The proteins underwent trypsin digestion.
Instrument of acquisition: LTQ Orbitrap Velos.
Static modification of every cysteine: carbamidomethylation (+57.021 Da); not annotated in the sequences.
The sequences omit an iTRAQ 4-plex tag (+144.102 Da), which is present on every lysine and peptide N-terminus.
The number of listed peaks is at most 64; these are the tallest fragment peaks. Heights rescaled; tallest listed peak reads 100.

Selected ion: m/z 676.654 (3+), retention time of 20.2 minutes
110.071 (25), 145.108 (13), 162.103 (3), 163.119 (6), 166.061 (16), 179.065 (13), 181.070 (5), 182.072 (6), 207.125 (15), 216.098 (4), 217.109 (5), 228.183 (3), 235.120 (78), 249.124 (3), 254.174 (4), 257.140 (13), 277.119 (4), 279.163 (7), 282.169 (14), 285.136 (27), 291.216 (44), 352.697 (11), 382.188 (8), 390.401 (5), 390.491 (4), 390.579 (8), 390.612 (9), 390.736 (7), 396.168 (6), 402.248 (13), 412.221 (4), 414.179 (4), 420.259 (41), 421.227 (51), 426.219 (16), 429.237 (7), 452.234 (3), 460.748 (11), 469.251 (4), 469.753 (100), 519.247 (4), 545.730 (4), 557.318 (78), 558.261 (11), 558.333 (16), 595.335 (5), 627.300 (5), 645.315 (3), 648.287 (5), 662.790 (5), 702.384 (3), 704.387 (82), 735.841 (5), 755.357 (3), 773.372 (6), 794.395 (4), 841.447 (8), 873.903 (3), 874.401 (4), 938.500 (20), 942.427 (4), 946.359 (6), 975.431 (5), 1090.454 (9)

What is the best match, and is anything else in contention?
HFESQSDDPHFHEK, 99%

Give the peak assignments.
- 291.216: y1
- 420.259: y2
- 557.318: y3
- 279.163: y3²⁺
- 704.387: y4
- 352.697: y4²⁺
- 841.447: y5
- 421.227: y5²⁺
- 938.500: y6
- 469.753: y6²⁺
- 735.841: y11²⁺
- 873.903: y13²⁺
- 282.169: b1
- 429.237: b2
- 645.315: b4
- 773.372: b5
- 975.431: b7
- 1090.454: b8
- 545.730: b8²⁺
- 662.790: b10²⁺
- 402.248: y2-H2O
- 412.221: y5-H2O²⁺
- 460.748: y6-H2O²⁺
- 627.300: b4-H2O
- 755.357: b5-H2O
- 254.174: a1
- 207.125: internal PH-CO
- 216.098: internal SQ
- 235.120: internal PH
- 249.124: internal FE-CO
- 257.140: internal HF-CO
- 277.119: internal FE
- 285.136: internal HF
- 382.188: internal PHF
- 396.168: internal FHE-H2O
- 414.179: internal FHE
- 519.247: internal PHFH
- 648.287: internal PHFHE
- 110.071: imm. H
- 145.108: intact tag
- 874.401: y13²⁺ 13C

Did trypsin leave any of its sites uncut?
No.

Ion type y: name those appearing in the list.
y1, y2, y3, y4, y5, y6, y11 and y13.

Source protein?
Caspase-7 (CASP7, P55210), residues 272 to 285.

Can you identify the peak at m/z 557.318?
What appears at m/z 557.318 is y3, namely the last 3 residues (HEK), charge 1+.